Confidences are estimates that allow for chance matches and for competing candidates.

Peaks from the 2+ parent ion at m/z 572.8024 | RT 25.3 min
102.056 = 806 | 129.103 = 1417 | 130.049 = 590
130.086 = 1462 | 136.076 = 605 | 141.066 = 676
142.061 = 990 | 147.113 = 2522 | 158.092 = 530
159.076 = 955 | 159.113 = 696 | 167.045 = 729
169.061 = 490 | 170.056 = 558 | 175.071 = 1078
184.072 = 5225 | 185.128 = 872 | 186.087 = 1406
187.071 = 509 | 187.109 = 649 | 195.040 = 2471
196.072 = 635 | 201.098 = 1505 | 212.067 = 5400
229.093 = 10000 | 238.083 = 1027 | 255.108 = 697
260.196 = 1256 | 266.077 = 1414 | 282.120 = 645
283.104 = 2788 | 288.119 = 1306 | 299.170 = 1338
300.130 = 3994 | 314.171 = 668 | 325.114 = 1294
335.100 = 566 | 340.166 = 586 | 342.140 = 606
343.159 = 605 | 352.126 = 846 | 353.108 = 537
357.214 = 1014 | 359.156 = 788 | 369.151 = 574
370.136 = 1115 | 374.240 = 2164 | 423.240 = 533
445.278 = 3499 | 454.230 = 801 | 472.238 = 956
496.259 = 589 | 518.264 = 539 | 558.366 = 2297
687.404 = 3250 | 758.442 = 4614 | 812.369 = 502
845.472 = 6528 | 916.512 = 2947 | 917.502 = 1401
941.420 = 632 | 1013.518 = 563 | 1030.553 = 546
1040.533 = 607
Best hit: NNASAEIANLK
Est. probability: 99%
Modifications: none | Calculated monoisotopic mass: 1143.5884 Da | Intensity explained: 70% | Bonds covered: 10 of 10 | Order not fixed by the main ion series: none
Peaks accounted for:
  102.056 imm E
  129.103 y1-H2O
  130.086 y1-NH3
  141.066 int AS-H2O
  147.113 y1
  158.092 int NA-CO
  159.076 int AS
  185.128 int IA
  186.087 int NA
  201.098 a2
  212.067 b2-NH3
  229.093 b2
  260.196 y2
  282.120 b3-H2O
  283.104 b3-NH3
  288.119 int SAE
  299.170 int IAN
  300.130 b3
  314.171 int AEI
  357.214 y3-NH3
  359.156 int ASAE
  369.151 b4-H2O
  370.136 b4-NH3
  374.240 y3
  423.240 y8 2+
  445.278 y4
  558.366 y5
  687.404 y6
  758.442 y7
  845.472 y8
  916.512 y9
  1013.518 y10-NH3
  1030.553 y10

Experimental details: The digesting enzyme was trypsin. The fragmentation method was HCD, and the measurements were made on Q Exactive HF.